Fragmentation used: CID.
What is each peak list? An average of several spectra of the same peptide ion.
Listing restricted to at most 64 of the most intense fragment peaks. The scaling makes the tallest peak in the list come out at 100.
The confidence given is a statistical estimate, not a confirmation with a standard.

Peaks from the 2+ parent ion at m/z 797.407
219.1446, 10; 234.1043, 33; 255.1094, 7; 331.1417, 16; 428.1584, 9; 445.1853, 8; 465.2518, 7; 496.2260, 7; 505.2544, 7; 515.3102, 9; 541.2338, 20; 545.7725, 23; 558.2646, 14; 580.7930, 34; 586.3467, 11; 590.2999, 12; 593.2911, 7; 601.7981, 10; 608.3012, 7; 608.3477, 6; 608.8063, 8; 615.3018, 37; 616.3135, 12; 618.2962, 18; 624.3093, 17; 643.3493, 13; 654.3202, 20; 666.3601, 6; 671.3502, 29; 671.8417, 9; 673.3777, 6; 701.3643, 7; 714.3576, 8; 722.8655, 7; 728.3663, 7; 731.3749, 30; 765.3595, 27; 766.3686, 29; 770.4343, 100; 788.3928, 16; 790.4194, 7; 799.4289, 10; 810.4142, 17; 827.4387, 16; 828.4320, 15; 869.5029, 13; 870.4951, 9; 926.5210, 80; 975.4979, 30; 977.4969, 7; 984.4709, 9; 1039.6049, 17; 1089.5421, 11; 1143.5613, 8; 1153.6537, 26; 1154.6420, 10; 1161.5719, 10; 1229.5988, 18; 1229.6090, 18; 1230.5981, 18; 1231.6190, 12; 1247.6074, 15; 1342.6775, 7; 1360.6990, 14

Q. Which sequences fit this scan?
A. FVYAHFPINASITN (99%)

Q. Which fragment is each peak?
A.
615.3018: b11-H2O²⁺
580.7930: b10²⁺
234.1043: y2
731.3749: b13²⁺
975.4979: b8
765.3595: b6
1230.5981: b11-NH3
1229.6090: b11-H2O
618.2962: b5
624.3093: b11²⁺
788.3928: prec-H2O²⁺
1247.6074: b11
1360.6990: b12
590.2999: a5
1231.6190: b11-NH3+i
1089.5421: b9
219.1446: a2
671.8417: b12-H2O²⁺
714.3576: y7-H2O
1143.5613: b10-NH3
722.8655: b13-NH3²⁺
1342.6775: b12-H2O
505.2544: y5

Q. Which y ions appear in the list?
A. y2 and y5.